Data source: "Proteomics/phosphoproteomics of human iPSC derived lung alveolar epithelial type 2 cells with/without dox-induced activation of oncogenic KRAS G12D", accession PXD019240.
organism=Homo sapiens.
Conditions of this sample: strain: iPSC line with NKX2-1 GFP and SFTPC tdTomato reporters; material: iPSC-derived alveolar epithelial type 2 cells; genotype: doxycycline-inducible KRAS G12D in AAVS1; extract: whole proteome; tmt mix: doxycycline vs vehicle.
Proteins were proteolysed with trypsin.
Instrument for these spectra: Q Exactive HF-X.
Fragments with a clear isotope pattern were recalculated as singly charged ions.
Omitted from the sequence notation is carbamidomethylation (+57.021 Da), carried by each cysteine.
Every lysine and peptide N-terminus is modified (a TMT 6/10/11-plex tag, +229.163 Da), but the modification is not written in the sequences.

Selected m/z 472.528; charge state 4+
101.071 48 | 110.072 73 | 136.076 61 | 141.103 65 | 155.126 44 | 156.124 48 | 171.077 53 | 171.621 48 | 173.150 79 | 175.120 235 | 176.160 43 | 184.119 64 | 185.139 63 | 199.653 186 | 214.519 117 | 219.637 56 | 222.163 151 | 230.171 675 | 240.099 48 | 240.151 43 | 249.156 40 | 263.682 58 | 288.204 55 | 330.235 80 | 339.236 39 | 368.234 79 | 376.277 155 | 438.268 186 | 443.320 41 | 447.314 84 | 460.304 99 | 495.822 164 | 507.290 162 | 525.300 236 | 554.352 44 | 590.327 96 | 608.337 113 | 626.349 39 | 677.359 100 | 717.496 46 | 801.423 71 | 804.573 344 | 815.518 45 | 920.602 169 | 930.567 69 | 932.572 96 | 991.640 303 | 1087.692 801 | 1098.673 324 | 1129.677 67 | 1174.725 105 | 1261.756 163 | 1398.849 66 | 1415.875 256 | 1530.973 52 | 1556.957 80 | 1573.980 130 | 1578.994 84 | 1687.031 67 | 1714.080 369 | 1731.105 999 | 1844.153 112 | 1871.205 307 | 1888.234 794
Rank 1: HASTSSPADKAK (99%)
Modified residues: only the fixed ones
Bonds covered: 11 of 11
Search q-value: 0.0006
Protein match: E3 ubiquitin-protein ligase UBR4 (UBR4, Q5T4S7)
Protein positions: 1758-1769
Species: Homo sapiens
Measured neutral mass: 1886.083 Da
Fragment matches:
* 376.277 = y1
* 447.314 = y2
* 804.573 = y3
* 460.304 = y4²⁺
* 495.822 = y5²⁺
* 1087.692 = y6
* 1174.725 = y7
* 1261.756 = y8
* 184.119 = b1²⁺
* 438.268 = b2
* 219.637 = b2²⁺
* 525.300 = b3
* 626.349 = b4
* 507.290 = b3-H2O
* 608.337 = b4-H2O
* 339.236 = a1
* 110.072 = imm(H)
* 230.171 = intact tag